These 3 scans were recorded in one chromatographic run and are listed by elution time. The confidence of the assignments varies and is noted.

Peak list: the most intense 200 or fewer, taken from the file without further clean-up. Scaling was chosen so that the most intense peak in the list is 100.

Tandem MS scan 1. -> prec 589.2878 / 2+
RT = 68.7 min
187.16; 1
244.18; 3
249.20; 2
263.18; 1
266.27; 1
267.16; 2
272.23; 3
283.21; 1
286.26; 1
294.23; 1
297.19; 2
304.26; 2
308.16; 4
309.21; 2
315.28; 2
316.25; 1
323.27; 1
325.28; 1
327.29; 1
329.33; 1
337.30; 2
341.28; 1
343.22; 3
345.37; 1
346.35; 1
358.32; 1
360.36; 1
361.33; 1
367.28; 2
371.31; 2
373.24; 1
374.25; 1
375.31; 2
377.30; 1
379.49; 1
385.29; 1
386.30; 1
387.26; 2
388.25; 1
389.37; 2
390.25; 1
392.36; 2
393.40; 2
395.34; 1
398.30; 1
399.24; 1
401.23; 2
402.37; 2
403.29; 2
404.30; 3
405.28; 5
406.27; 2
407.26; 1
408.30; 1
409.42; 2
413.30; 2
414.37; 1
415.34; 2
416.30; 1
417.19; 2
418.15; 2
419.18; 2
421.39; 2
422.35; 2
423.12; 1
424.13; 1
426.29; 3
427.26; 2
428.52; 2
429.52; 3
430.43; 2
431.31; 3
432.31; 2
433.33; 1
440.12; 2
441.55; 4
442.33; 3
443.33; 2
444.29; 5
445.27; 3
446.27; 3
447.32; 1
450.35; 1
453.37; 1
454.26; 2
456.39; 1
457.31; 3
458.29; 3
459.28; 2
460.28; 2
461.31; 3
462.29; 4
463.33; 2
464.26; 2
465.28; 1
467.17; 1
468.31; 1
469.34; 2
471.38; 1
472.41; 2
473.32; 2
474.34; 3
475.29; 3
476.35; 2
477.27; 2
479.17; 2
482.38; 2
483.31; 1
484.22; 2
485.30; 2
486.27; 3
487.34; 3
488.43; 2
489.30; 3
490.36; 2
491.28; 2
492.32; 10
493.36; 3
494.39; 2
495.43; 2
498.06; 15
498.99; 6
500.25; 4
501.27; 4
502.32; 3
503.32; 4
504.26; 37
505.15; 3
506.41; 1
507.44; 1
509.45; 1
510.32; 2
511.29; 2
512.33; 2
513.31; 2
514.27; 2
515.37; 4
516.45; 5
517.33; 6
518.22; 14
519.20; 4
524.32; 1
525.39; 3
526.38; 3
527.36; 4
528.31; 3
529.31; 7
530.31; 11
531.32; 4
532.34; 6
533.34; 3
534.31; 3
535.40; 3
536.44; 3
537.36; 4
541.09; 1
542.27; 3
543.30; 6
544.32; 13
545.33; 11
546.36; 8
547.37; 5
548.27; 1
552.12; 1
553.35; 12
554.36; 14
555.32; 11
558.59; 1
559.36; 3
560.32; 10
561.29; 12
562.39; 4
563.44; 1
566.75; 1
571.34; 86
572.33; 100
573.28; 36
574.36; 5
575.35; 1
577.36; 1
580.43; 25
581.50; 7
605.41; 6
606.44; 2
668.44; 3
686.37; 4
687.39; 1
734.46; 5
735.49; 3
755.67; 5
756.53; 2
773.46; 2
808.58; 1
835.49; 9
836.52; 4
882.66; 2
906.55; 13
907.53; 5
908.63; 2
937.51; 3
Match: GN[Deamidated]VATEISTER
Match confidence: 0.98
Peaks accounted for:
- y3, 405.28
- y4, 492.32
- y5, 605.41
- y6, 734.46
- y7, 835.49
- y8, 906.55
- b3, 272.23
- b4, 343.22
- b5, 444.29
- b7, 686.37
- y4-H2O, 474.34
- y4-NH3, 475.29
- b5-H2O, 426.29
- b7-H2O, 668.44
- a3, 244.18
- precursor-H2O++, 580.43
- y3 isotope, 406.27
- y4 isotope, 493.36
- y5 isotope, 606.44
- b7 isotope, 687.39
- y6 isotope, 735.49
- y7 isotope, 836.52
- y8 isotope, 907.53

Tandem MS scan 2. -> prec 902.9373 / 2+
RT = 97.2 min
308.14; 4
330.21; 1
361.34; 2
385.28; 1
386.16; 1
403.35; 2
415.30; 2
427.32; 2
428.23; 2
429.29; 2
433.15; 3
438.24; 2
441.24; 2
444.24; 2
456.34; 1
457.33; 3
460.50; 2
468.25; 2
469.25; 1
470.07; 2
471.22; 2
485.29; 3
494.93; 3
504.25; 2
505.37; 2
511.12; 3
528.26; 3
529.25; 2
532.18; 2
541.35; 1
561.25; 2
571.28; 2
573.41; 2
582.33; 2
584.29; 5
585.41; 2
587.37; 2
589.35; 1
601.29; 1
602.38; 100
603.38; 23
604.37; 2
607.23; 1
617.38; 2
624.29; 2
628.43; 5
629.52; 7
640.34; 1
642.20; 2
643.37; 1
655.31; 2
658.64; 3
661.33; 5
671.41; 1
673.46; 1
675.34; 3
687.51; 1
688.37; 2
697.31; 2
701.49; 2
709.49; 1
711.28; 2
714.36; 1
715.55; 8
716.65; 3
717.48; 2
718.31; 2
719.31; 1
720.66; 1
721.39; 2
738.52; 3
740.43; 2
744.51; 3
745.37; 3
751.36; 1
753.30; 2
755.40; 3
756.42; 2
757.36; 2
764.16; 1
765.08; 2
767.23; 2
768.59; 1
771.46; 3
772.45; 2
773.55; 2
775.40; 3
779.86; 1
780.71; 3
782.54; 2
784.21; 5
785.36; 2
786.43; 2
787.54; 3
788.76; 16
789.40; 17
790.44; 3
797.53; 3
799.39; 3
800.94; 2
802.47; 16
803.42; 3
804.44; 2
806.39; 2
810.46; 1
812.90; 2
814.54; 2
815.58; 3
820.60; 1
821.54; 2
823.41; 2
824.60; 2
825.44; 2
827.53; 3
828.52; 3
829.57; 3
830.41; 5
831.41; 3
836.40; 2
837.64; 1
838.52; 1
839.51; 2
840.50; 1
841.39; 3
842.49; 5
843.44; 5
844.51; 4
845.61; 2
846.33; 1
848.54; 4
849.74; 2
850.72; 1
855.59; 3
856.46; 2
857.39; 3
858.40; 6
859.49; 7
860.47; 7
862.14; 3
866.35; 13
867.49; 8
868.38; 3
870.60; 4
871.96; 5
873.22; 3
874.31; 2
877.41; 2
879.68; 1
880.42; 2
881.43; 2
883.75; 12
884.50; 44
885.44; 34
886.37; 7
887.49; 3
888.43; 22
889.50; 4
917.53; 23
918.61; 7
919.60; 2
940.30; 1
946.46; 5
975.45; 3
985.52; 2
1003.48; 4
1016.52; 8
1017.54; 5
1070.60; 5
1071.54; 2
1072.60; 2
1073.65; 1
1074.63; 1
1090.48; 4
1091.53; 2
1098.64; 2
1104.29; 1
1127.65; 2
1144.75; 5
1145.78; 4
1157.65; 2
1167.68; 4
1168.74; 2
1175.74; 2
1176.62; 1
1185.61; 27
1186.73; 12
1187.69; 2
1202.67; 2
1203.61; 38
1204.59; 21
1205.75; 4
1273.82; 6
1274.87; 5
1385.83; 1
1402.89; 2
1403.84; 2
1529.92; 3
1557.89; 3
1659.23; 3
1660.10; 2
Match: HC[Propionamide]EC[Carbamidomethyl]TWDSKLILTK
Match confidence: 0.65
Competing matches: another sequence or form (prob. 0.35)
Peaks accounted for:
- y3, 361.34
- y5, 587.37
- y6, 715.55
- y7, 802.47
- y8, 917.53
- b3, 441.24
- b6, 888.43
- b8, 1090.48
- y6 isotope, 716.65
- y7 isotope, 803.42
- b6 isotope, 889.50
- y8 isotope, 918.61
- b8 isotope, 1091.53

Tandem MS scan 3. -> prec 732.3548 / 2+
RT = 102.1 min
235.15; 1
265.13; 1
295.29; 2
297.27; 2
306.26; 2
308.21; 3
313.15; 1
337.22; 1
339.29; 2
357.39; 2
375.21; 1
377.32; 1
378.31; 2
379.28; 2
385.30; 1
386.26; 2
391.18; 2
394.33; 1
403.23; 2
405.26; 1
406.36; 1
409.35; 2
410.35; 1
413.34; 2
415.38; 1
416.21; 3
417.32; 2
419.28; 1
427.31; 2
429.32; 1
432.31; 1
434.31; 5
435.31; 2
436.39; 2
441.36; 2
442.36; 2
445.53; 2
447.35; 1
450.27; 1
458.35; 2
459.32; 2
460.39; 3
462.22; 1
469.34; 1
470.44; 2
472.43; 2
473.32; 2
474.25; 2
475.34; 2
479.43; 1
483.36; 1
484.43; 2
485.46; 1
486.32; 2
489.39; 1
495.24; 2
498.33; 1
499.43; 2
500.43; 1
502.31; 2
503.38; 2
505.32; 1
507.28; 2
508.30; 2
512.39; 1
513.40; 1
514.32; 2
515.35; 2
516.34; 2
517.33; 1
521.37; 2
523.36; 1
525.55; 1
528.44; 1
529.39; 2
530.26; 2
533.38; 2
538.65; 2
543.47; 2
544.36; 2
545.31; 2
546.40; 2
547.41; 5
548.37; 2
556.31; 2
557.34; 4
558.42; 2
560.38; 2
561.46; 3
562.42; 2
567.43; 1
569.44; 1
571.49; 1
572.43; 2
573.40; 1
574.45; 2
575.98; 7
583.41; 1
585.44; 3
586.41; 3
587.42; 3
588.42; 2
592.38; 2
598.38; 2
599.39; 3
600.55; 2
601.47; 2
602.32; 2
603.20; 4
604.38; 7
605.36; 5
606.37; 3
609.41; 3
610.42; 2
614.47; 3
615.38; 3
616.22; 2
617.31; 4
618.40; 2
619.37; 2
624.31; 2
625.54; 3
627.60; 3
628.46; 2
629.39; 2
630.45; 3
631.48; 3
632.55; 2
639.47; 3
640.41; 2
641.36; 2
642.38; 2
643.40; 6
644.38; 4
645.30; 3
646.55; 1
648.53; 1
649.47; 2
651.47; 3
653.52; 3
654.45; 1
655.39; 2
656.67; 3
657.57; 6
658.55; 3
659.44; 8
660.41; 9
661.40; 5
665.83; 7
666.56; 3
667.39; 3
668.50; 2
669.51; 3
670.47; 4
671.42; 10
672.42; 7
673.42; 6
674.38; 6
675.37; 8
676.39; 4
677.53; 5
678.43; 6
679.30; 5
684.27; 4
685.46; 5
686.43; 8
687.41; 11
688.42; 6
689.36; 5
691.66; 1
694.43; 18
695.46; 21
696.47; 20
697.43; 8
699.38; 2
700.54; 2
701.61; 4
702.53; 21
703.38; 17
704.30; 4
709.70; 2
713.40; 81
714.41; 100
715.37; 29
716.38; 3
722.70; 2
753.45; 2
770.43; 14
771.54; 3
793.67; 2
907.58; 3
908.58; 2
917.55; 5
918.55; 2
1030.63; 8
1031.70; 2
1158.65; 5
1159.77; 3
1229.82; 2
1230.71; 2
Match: LEQGENVFLQATD
Match confidence: 0.90
Peaks accounted for:
- y4, 434.31
- y5, 547.41
- y6, 694.43
- y8, 907.58
- b5, 557.34
- b6, 671.42
- b7, 770.43
- b8, 917.55
- b9, 1030.63
- b10, 1158.65
- b11, 1229.82
- y4-H2O, 416.21
- y4 isotope, 435.31
- y5 isotope, 548.37
- b5 isotope, 558.42
- b7 isotope, 771.54
- y8 isotope, 908.58
- b8 isotope, 918.55
- b9 isotope, 1031.70
- b10 isotope, 1159.77
- b11 isotope, 1230.71

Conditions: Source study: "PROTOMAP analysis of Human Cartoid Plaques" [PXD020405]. The sample material stems from Homo sapiens. Conditions of this sample: material: carotid atherosclerotic plaque tissue; clinical group: carotid atherosclerosis; method: SDS-PAGE in-gel tryptic digest, label-free LC-MS/MS; fraction: gel band 17. Peptides were generated by digestion with trypsin. The data were collected using CID fragmentation. The fragment scans are low resolution (about ±0.5 m/z).